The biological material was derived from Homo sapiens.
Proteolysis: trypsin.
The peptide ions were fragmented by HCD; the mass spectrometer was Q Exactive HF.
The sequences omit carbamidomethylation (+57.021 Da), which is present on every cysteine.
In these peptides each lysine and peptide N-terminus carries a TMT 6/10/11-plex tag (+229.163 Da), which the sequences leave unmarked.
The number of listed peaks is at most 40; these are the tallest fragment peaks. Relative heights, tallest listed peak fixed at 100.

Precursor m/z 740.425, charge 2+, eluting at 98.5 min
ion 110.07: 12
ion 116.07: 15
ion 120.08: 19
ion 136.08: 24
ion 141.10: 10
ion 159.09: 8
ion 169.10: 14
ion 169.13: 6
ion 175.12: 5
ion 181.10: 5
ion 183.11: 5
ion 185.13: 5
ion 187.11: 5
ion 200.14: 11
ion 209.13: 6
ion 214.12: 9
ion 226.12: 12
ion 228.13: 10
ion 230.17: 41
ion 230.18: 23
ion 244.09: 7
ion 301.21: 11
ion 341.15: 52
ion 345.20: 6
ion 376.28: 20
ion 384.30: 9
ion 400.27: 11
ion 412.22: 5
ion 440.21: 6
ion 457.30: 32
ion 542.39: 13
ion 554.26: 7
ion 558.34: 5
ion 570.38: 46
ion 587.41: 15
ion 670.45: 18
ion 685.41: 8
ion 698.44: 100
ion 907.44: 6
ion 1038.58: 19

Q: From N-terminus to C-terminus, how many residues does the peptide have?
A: Residue count: 13.

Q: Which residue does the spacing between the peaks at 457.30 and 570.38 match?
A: The spacing comes out at 113.08. That corresponds to leucine or isoleucine (L/I), residue mass 113.08.

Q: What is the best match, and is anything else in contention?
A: AVGLQPAGDVNLP (secure, 99%)

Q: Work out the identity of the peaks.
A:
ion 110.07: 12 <?>
ion 116.07: 15 <y1>
ion 120.08: 19 <?>
ion 136.08: 24 <?>
ion 141.10: 10 <?>
ion 159.09: 8 <?>
ion 169.10: 14 <?>
ion 169.13: 6 <?>
ion 175.12: 5 <?>
ion 181.10: 5 <?>
ion 183.11: 5 <?>
ion 185.13: 5 <?>
ion 187.11: 5 <?>
ion 200.14: 11 <?>
ion 209.13: 6 <?>
ion 214.12: 9 <?>
ion 226.12: 12 <int. PAG>
ion 228.13: 10 <?>
ion 230.17: 41 <tag ion>
ion 230.18: 23 <?>
ion 244.09: 7 <int. AGD>
ion 301.21: 11 <b1>
ion 341.15: 52 <int. PAGD>
ion 345.20: 6 <?>
ion 376.28: 20 <?>
ion 384.30: 9 <?>
ion 400.27: 11 <b2>
ion 412.22: 5 <?>
ion 440.21: 6 <int. PAGDV>
ion 457.30: 32 <b3>
ion 542.39: 13 <a4>
ion 554.26: 7 <int. PAGDVN>
ion 558.34: 5 <?>
ion 570.38: 46 <b4>
ion 587.41: 15 <?>
ion 670.45: 18 <a5>
ion 685.41: 8 <?>
ion 698.44: 100 <b5>
ion 907.44: 6 <?>
ion 1038.58: 19 <b9>

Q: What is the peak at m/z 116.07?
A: The annotation at m/z 116.07 is y1, which stands for the last residue (P), charge 1+.